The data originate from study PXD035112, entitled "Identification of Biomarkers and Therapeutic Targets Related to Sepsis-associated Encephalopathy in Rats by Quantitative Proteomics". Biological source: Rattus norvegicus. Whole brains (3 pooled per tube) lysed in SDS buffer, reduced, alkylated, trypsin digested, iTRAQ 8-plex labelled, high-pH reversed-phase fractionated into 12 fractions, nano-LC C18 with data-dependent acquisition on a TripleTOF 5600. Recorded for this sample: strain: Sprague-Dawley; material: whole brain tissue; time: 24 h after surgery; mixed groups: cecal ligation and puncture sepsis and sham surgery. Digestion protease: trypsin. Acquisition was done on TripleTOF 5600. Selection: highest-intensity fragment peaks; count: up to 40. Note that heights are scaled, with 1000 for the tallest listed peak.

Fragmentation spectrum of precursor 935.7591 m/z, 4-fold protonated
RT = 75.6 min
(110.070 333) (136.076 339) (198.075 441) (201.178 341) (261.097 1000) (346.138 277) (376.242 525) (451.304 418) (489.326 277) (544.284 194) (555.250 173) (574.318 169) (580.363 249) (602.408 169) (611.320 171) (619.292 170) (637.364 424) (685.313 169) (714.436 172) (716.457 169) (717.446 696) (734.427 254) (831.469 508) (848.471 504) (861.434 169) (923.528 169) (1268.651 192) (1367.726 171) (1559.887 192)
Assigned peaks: 110.070 (imm H), 136.076 (imm Y), 489.326 (b2), 580.363 (y2), 602.408 (b3), 717.446 (b4), 734.427 (y4), 848.471 (b5), 1268.651 (b9), 1367.726 (b10)
Suggested sequence: [iTRAQ8plex]-ALIDMYAEGVADLDEIVLHYPYIPPGEK[iTRAQ8plex]
Confidence in the match: probable
Formula: C159[13C]14H267N37[15N]2O50S
Calculated monoisotopic mass: 3738.9680 Da
Bond coverage: 8 of 27
Protein's organism: Rattus norvegicus
Residues the ladder does not order: A1-L2, Y6-G9, A11-P24, P25-G26, E27-K28